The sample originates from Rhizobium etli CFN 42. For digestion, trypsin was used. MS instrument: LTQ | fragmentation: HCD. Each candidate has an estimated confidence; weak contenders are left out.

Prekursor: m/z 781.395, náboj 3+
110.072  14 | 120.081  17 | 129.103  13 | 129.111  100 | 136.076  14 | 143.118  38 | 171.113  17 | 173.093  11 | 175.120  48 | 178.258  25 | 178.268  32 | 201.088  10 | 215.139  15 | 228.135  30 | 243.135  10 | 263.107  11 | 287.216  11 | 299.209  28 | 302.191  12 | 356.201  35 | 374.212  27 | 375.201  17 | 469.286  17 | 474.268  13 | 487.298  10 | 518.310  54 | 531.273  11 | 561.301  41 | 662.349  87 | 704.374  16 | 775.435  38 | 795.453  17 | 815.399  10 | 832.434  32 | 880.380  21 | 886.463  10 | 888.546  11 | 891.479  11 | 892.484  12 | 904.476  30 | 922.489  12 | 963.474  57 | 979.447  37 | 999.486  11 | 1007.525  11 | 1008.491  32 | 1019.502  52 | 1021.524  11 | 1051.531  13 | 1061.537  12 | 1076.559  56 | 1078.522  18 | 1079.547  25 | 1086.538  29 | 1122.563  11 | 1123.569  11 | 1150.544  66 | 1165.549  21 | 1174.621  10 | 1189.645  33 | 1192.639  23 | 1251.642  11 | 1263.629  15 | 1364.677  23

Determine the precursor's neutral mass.
Neutral mass = 3 × (m/z − 1.00728) = 2341.163 Da.

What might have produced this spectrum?
GLGVAEVSHQTIMDELTSVAER
Posterior probability: 0.99

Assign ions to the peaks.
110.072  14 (immonium H) | 120.081  17 (?) | 129.103  13 (?) | 129.111  100 (?) | 136.076  14 (?) | 143.118  38 (a2) | 171.113  17 (b2) | 173.093  11 (int. AE-CO) | 175.120  48 (y1) | 178.258  25 (?) | 178.268  32 (?) | 201.088  10 (int. AE) | 215.139  15 (int. TI) | 228.135  30 (b3) | 243.135  10 (int. EL) | 263.107  11 (?) | 287.216  11 (?) | 299.209  28 (?) | 302.191  12 (?) | 356.201  35 (?) | 374.212  27 (?) | 375.201  17 (y3) | 469.286  17 (?) | 474.268  13 (y4) | 487.298  10 (?) | 518.310  54 (?) | 531.273  11 (b11-H2O^2) | 561.301  41 (y5) | 662.349  87 (y6) | 704.374  16 (?) | 775.435  38 (y7) | 795.453  17 (?) | 815.399  10 (y14^2) | 832.434  32 (b9-H2O) | 880.380  21 (?) | 886.463  10 (y8-H2O) | 888.546  11 (?) | 891.479  11 (?) | 892.484  12 (?) | 904.476  30 (y8) | 922.489  12 (?) | 963.474  57 (?) | 979.447  37 (?) | 999.486  11 (y18-H2O^2) | 1007.525  11 (?) | 1008.491  32 (y18^2) | 1019.502  52 (y9) | 1021.524  11 (?) | 1051.531  13 (?) | 1061.537  12 (b11-H2O) | 1076.559  56 (?) | 1078.522  18 (?) | 1079.547  25 (b11) | 1086.538  29 (y20^2) | 1122.563  11 (?) | 1123.569  11 (?) | 1150.544  66 (y10) | 1165.549  21 (?) | 1174.621  10 (b12-H2O) | 1189.645  33 (?) | 1192.639  23 (b12) | 1251.642  11 (?) | 1263.629  15 (y11) | 1364.677  23 (y12)

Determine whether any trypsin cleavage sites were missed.
No.

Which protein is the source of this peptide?
Adenylosuccinate synthetase (purA, Q2K4X9), residues 177 to 198.

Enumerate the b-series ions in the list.
b2, b3, b11 and b12.

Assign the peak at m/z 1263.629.
The signal at m/z 1263.629 corresponds to y11, namely the last 11 residues (IMDELTSVAER), charge 1+.